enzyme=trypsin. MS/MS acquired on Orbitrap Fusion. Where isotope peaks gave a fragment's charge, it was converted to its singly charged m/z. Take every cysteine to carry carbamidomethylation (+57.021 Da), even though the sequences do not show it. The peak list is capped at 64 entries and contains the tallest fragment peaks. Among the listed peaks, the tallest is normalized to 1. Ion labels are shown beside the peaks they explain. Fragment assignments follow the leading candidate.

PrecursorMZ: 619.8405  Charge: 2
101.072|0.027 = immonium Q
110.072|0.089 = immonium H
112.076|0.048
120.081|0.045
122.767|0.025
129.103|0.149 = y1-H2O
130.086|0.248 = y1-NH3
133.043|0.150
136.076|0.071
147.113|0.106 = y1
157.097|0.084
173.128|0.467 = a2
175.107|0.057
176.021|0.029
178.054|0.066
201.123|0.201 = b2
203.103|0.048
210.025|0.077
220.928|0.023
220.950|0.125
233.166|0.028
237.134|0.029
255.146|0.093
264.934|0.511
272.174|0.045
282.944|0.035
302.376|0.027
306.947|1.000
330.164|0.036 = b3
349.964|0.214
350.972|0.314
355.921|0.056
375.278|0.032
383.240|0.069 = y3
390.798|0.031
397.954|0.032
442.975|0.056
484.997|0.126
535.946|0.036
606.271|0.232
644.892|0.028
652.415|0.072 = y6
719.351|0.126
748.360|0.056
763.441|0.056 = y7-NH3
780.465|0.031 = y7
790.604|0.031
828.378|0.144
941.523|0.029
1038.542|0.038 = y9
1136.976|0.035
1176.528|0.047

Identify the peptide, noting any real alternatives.
* SLEEQGLVHVK - high